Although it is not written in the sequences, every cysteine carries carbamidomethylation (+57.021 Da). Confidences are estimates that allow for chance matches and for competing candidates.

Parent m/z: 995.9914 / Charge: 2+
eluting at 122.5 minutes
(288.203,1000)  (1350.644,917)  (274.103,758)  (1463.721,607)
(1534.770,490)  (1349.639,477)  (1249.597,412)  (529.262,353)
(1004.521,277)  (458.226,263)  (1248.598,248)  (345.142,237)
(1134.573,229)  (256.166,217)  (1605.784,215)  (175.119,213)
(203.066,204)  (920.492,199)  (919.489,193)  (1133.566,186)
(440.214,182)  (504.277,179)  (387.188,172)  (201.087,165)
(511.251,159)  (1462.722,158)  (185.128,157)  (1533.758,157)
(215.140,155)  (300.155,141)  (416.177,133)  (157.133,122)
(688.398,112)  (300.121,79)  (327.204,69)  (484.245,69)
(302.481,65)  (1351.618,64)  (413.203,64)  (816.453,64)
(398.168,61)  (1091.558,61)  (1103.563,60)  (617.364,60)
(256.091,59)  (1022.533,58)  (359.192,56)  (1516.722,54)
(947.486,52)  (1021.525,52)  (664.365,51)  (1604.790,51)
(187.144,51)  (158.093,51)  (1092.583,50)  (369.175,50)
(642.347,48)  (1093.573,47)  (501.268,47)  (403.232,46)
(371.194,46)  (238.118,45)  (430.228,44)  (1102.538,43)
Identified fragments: 157.133 AL-28 internal, 158.093 y1-17, 175.119 y1, 185.128 AL internal, 187.144 LT-28 internal, 203.066 b2, 215.140 LT internal, 256.091 b3-18, 256.166 ALA internal, 274.103 b3, 288.203 y2, 300.155 DAL internal, 327.204 ALAA internal, 359.192 a4, 369.175 b4-18, 371.194 DALA internal, 387.188 b4, 403.232 y3, 430.228 a5, 440.214 b5-18, 458.226 b5, 501.268 a6, 504.277 y4, 511.251 b6-18, 529.262 b6, 617.364 y5, 642.347 b7, 688.398 y6, 816.453 y7, 1004.521 y9, 1133.566 y10, 1134.573 y10 isotope, 1248.598 y11, 1349.639 y12, 1462.722 y13, 1516.722 y14-17, 1533.758 y14, 1604.790 y15
First choice: SDALAALTDEGMQALTDLR, probability 99%
PTMs: none | Molecular formula: C82H139N23O32S | Calculated monoisotopic mass: 1989.9677 Da | Explained intensity: 61% | Bond coverage: 16 of 18 | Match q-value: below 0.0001

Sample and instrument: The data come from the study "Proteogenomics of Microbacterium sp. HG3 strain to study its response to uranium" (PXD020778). Organism of origin: Microbacterium sp. The sample: strain: HG3. Proteolysis: trypsin. Spectrometer: Q Exactive HF.